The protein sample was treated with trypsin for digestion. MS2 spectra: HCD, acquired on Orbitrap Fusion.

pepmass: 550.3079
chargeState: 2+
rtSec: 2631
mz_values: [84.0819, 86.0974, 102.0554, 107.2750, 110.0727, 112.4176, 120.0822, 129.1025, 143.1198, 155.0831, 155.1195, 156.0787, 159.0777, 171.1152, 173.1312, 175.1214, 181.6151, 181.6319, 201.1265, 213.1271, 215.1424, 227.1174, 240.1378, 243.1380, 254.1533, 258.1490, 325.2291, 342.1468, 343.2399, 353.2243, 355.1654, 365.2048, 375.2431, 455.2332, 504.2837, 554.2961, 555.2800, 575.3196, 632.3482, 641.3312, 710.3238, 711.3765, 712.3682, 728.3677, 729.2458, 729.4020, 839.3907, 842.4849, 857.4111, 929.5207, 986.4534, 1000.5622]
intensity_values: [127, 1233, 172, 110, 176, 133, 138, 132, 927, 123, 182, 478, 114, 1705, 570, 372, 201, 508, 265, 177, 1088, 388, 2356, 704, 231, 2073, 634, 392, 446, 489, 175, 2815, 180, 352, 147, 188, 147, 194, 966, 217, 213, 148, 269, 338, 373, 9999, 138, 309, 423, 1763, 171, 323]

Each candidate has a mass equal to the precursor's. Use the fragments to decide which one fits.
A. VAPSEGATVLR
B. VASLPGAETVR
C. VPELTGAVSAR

B, i.e. VASLPGAETVR.

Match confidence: 99%
Peaks accounted for:
y1	175.12
y3	375.24
y4	504.28
y5	575.32
y6	632.35
y7	729.40
y7++	365.20
y8	842.48
y9	929.52
y10	1000.56
b2	171.12
b3	258.15
y7-NH3	712.37
b3-H2O	240.14
b4-H2O	353.22
a2	143.12
internal PG	155.08
internal AS	159.08
internal SL-CO	173.13
internal SL	201.13
internal PGAE	355.17
Imm-L/I	86.10
Imm-E	102.06